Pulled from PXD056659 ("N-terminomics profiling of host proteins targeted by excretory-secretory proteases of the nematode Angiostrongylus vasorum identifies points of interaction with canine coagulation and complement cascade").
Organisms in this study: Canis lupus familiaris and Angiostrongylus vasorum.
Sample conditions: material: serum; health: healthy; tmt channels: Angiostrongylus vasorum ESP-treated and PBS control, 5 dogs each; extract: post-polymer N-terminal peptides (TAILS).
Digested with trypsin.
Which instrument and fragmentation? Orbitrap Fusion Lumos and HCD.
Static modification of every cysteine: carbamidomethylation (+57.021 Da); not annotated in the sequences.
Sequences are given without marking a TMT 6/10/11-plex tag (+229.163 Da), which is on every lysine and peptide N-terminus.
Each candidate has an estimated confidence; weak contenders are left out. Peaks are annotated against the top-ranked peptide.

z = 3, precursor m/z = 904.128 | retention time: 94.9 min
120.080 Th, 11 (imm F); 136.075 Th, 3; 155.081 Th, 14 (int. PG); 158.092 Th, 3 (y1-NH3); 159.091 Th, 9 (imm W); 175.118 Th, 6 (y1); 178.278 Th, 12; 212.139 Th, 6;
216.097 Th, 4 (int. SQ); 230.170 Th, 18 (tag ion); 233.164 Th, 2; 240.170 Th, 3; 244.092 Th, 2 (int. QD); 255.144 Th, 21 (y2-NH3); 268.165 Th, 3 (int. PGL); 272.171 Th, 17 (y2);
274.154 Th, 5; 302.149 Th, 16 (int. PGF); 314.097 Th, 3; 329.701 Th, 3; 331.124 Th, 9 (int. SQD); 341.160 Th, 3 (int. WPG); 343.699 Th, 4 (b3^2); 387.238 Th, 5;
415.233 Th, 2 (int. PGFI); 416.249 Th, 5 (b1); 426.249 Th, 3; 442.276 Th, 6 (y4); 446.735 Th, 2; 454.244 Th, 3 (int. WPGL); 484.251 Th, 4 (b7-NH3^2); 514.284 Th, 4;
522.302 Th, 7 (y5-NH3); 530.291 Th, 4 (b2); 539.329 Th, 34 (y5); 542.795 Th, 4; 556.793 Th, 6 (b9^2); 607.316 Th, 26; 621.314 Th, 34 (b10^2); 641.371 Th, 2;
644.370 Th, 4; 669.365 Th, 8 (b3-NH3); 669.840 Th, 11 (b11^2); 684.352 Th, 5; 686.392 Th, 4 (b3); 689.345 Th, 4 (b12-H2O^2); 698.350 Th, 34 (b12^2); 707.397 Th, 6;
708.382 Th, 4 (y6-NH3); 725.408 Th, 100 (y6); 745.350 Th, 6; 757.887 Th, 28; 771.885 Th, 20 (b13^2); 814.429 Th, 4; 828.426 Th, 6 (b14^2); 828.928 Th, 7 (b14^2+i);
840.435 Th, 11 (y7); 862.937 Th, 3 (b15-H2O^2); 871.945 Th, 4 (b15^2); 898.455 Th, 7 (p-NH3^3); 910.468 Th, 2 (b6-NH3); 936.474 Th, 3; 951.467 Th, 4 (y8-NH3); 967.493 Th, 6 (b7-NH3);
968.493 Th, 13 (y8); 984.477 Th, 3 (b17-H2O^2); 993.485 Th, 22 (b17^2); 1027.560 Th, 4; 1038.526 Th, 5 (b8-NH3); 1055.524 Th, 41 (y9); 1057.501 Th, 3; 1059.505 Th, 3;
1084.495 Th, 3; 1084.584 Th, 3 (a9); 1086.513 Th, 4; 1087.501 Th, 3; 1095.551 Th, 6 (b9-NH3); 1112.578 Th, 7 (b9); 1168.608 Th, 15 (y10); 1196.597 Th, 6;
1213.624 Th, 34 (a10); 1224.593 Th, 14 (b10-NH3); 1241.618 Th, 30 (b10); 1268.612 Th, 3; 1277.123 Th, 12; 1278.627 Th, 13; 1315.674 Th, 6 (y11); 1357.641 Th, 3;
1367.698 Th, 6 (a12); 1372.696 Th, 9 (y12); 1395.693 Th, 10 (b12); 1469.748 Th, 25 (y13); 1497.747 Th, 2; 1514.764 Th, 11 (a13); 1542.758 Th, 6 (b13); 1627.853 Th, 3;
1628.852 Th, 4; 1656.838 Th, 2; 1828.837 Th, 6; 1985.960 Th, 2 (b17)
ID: WNRPSGGAGEPGFISQDWPGLPR
Reliability: high, 99%
Molecular formula: C120[13C]4H181N34[15N]O34
Calculated monoisotopic mass: 2709.3615 Da
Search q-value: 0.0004
Observed mass: 2709.362 Da
Peptide ends: one end was not made by the enzyme
Order taken from the database: P4-G9, G20-L21